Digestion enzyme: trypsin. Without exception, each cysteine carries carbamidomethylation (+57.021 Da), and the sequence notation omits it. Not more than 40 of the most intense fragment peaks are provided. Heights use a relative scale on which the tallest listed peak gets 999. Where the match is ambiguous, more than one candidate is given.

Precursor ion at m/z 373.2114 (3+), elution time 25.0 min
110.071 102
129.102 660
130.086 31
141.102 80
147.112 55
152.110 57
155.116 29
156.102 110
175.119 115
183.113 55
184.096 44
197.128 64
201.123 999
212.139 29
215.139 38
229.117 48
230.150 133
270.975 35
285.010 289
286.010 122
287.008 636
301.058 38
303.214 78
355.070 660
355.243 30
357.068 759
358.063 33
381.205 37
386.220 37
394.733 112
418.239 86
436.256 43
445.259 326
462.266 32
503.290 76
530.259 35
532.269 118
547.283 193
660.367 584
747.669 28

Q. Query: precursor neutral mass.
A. That works out to 1116.612 Da: (m/z − 1.00728) × 3.

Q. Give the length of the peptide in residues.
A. 9 residues long.

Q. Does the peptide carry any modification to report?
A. No.

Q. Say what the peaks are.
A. y1+ +K = 147.112, y2+ +R = 303.214, y2++ = 152.110, y3+ +D = 418.239, y4+ +E = 547.283, y5+ +L = 660.367, y6++ +K = 394.733, y7++ +T = 445.259, b2+ +DI = 229.117, y1-H2O+ = 129.102, y1-NH3+ = 130.086, y4-NH3+ = 530.259, y6-NH3++ = 386.220, y7-H2O++ = 436.256, a2+ = 201.123

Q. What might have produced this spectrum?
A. DITKLEDRK (0.99)

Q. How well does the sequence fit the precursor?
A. The m/z should be 373.2119 in theory, so the error is -1.4 ppm.

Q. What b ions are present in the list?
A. b2.

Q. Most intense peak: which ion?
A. m/z 201.123 corresponds to a2+, i.e. the first 2 residues (DI), charge 1+, minus CO.